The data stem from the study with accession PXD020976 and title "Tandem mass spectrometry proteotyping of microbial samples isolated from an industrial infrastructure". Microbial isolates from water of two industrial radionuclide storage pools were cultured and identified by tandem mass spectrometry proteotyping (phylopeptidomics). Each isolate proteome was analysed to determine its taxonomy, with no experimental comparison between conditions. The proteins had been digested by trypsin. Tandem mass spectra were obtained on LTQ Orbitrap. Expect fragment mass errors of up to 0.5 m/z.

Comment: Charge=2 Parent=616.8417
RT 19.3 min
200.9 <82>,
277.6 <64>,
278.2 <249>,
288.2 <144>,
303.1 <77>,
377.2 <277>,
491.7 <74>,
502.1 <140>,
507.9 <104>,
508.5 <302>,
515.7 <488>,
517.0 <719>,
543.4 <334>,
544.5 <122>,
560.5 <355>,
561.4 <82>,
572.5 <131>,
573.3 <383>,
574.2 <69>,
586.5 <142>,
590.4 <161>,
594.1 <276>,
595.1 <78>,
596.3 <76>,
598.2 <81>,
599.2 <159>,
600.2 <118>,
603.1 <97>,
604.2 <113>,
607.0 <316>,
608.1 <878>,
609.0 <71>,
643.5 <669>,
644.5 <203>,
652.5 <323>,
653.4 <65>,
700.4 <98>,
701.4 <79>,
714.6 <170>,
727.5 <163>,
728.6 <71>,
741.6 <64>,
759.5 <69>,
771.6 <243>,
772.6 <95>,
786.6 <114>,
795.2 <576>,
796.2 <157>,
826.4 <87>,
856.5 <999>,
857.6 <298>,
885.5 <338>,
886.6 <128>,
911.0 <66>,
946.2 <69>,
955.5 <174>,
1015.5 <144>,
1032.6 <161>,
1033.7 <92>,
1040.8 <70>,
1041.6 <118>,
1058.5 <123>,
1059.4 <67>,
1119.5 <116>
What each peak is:
| m/z | ion |
|---|---|
| 288.2 | y2 |
| 517.0 | y10++ |
| 573.3 | y11++ or b6-NH3 |
| 586.5 | y5 |
| 590.4 | b6 |
| 608.1 | parent-H2O++ |
| 643.5 | y6 |
| 644.5 | y6 M+1 |
| 700.4 | b8-H2O |
| 714.6 | y7 |
| 771.6 | y8 |
| 772.6 | y8 M+1 |
| 885.5 | y9 |
| 886.6 | y9 M+1 |
| 1032.6 | y10 |
| 1033.7 | y10 M+1 |
| 1040.8 | b11-H2O |
| 1041.6 | b11-NH3 |
| 1058.5 | b11 |
| 1059.4 | b11 M+1 |
Rank 1: SLFNGAGANILR [0.99]
PTMs: none | Molecular formula: C54H89N17O16 | Error: +1.2 ppm | Share of listed intensity explained: 39% | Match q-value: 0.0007 | Protein: ADP/ATP translocase (LEL_09611, A0A168C705) | Order not shown by the fragments: S1-L2, A8-I10